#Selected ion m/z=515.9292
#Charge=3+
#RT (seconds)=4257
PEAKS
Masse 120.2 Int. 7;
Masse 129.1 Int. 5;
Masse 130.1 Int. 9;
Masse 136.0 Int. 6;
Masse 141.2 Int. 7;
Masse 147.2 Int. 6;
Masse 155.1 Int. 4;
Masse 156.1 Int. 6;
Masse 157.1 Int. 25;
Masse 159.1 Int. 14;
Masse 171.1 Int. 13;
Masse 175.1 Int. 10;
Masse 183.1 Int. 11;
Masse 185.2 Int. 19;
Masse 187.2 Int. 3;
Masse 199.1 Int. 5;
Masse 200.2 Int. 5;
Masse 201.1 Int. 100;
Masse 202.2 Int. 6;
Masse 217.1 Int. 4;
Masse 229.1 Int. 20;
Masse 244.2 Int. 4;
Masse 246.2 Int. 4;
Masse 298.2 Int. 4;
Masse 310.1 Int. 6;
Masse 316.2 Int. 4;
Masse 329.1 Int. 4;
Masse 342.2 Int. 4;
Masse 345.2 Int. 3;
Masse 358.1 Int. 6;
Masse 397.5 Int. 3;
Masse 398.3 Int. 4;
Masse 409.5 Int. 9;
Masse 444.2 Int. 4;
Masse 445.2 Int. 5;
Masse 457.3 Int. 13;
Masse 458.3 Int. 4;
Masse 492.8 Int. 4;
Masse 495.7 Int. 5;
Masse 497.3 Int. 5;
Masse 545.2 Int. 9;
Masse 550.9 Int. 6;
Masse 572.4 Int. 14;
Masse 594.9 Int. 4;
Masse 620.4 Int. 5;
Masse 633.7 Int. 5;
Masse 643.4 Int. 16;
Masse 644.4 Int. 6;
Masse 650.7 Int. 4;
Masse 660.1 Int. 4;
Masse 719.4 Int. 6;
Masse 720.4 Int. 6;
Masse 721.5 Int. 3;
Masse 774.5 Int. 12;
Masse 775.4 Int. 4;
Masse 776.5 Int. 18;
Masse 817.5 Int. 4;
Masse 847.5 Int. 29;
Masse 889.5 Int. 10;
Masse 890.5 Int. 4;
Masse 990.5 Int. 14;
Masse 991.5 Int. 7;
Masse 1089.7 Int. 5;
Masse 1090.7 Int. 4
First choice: DIEVVTDMWGRPK
Confidence: confident
Molecular formula: C68H108N18O21S | Precursor mass error: +0.0 ppm | Backbone bonds with an ion: 8 of 12 | Species: Mycolicibacterium smegmatis
Fragment matches:
mz,ion
147.2,y1 +K
244.2,y2 +P
643.4,y5 +WGR
774.5,y6 +M
889.5,y7 +D
990.5,y8 +T
594.9,y10 2+ +VV
229.1,b2 +DI
129.1,y1-H2O
130.1,y1-NH3
201.1,a2
457.3,y4 or b4
545.2,y9 2+ or b9 2+
159.1,Imm-W
644.4,y5 iso1
775.4,y6 iso1
890.5,y7 iso1
991.5,y8 iso1

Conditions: organism=Mycolicibacterium smegmatis. Experimental condition: material: whole cells; medium: Middlebrook 7H9; time: mid-exponential phase (OD600 0.8); genotype: wild type. The peptides result from digestion with trypsin. Mass spectrometer: Orbitrap Fusion. Low-resolution MS/MS; allow 0.5 m/z on fragment masses.